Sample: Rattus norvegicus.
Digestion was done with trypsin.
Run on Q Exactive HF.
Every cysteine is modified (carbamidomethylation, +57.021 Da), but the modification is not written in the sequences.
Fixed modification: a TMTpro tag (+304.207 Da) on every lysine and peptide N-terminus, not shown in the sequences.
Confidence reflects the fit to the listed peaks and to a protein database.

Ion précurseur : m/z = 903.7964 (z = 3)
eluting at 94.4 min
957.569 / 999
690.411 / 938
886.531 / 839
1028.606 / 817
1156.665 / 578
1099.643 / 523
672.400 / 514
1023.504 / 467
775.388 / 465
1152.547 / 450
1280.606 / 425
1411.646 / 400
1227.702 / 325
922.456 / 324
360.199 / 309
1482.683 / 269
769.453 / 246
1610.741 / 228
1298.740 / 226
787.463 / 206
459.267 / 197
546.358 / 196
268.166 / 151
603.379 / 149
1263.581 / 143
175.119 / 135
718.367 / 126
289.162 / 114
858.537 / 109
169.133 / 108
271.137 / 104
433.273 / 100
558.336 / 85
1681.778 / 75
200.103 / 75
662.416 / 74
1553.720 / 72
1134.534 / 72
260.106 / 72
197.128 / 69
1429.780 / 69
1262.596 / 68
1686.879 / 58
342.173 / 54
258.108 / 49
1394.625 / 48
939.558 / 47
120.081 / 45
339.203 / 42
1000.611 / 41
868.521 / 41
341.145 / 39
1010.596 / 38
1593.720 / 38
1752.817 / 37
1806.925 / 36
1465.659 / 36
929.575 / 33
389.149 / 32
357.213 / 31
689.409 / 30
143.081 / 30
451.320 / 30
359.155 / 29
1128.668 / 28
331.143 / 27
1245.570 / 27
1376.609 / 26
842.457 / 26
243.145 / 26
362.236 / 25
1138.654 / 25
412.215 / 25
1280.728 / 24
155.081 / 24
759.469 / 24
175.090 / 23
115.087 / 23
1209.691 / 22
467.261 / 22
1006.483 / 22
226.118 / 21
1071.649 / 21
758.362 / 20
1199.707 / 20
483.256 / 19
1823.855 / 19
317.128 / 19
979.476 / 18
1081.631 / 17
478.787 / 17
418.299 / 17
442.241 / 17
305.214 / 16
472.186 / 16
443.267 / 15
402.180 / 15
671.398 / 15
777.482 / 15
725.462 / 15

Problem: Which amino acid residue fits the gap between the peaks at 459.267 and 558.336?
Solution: Measured gap 99.069 versus residue mass 99.068: a match to valine (V).

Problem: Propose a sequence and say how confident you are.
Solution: GALGSPVAAAGAAMQETFGCVVANR (99%)

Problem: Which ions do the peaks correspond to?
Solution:
ion	m/z
internal AA-CO	115.09
imm(F)	120.08
internal AA	143.08
internal PV-CO	169.13
y1	175.12
internal PV	197.13
internal AAG	200.10
internal QE	258.11
internal MQ	260.11
internal PVA	268.17
y2	289.16
tag ion	305.21
internal GCV	317.13
internal AMQ	331.14
internal PVAA	339.20
internal QET-H2O	341.15
internal QET	359.16
y3	360.20
b1	362.24
internal MQE	389.15
internal AAMQ	402.18
b2	433.27
y4-NH3	442.24
y4	459.27
internal PVAAAG	467.26
b3	546.36
y5	558.34
b4	603.38
a5	662.42
b5-H2O	672.40
b5	690.41
y6	718.37
y7-NH3	758.36
a6	759.47
b6-H2O	769.45
y7	775.39
b6	787.46
a7	858.54
b7-H2O	868.52
b7	886.53
y8	922.46
a8	929.58
b8-H2O	939.56
b8	957.57
a9	1000.61
y9-NH3	1006.48
b9-H2O	1010.60
y9	1023.50
b9	1028.61
a10	1071.65
b10-H2O	1081.63
b10	1099.64
a11	1128.67
y10-H2O	1134.53
b11-H2O	1138.65
y10	1152.55
b11	1156.67
a12	1199.71
b12-H2O	1209.69
b12	1227.70
y11-H2O	1262.60
y11-NH3	1263.58
y11	1280.61
b13-H2O	1280.73
b13	1298.74
y12-NH3	1394.63
y12	1411.65
b14	1429.78
y13-NH3	1465.66
y13	1482.68
y14	1553.72
y15-NH3	1593.72
y15	1610.74
y16	1681.78
b16	1686.88
y17	1752.82
y18	1823.86

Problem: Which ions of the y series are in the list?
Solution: y1, y2, y3, y4, y5, y6, y7, y8, y9, y10, y11, y12, y13, y14, y15, y16, y17 and y18.

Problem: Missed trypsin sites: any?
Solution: It has none.

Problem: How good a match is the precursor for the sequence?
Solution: -0.9 ppm, based on a calculated m/z of 903.7972.